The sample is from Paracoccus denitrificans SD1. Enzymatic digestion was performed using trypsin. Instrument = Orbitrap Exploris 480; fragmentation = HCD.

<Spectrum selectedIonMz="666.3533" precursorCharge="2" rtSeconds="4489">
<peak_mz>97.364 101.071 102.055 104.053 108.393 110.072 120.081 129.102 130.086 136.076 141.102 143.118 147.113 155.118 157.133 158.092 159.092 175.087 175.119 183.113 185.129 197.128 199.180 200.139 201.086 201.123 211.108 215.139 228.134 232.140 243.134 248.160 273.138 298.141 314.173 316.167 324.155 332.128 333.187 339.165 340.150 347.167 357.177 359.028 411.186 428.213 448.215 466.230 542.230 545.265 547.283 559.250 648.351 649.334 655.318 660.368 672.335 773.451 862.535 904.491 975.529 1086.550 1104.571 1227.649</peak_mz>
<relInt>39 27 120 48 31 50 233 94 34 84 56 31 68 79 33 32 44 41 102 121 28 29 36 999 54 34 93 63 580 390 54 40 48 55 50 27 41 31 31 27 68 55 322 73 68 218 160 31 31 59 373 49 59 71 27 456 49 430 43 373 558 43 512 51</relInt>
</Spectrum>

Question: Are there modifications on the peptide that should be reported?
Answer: No, nothing to report.

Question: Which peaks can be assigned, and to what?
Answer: 175.119 = y1 +R, 232.140 = y2 +G, 347.167 = y3 +D, 448.215 = y4 +T, 547.283 = y5 +V, 660.368 = y6 +I, 773.451 = y7 +L, 904.491 = y8 +M, 975.529 = y9 +A, 1104.571 = y10 +E, 228.134 = b2 +NL, 357.177 = b3 +E, 428.213 = b4 +A, 559.250 = b5 +M, 672.335 = b6 +L, 158.092 = y1-NH3, 211.108 = b2-NH3, 339.165 = b3-H2O, 340.150 = b3-NH3, 411.186 = b4-NH3, 542.230 = b5-NH3, 655.318 = b6-NH3, 200.139 = a2, 183.113 = int VT-H2O, 201.086 = int EA, 201.123 = int VT, 215.139 = int LE-CO, 243.134 = int LE, 314.173 = int LEA, 316.167 = int AML, 332.128 = int EAM, 102.055 = imm. E, 104.053 = imm. M

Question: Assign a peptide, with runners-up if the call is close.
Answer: NLEAMLIVTDGR
ID confidence: secure, 99%
Could also be: none

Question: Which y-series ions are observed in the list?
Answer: y1, y2, y3, y4, y5, y6, y7, y8, y9 and y10.